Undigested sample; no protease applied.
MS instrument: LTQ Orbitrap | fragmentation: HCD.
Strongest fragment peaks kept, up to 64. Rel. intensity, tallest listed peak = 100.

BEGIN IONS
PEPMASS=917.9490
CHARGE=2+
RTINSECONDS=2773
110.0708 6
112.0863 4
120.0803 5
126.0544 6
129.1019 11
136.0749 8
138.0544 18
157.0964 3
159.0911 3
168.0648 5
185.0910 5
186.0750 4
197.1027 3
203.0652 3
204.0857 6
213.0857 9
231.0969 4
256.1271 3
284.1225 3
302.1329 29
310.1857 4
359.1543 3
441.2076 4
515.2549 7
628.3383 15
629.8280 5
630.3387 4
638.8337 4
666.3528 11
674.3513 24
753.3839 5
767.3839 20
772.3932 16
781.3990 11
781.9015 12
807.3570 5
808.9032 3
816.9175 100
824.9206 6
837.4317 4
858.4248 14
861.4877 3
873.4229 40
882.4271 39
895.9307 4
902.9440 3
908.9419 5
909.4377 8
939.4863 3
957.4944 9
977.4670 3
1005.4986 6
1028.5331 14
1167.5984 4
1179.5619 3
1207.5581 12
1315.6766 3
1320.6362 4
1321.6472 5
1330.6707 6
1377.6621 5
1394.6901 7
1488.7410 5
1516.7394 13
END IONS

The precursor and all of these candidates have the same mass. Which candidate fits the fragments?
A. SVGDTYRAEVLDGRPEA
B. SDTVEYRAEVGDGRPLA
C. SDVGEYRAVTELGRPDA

Which one? C, SDVGEYRAVTELGRPDA. The b and y ions that match come to 3 for A, 5 for B and 17 for C.

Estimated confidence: 99%
Ions assigned:
y15^2+ 816.92
b16^2+ 873.42
b3 302.13
y12^2+ 674.35
b14^2+ 767.38
y6 628.34
y8 858.42
y10 1028.53
b14-NH3 1516.74
b11 1207.56
int(VG-CO) 129.10
y9 957.49
int(PD) 213.09
prec-NH3^2+ 909.44
immonium Y 136.07
y5 515.25
y12-NH3 1330.67
prec-H2O^2+ 908.94
b13 1377.66
b7 807.36
b12 13C 1321.65
int(PD-CO) 185.09
int(TE) 231.10
y11-NH3 1167.60
immonium R-NH3 112.09
y4-NH3 441.21
b12 1320.64
b9 977.47
b3-H2O 284.12
a11 1179.56
b2 203.07
y9-H2O 939.49
int(VG) 157.10
b4 359.15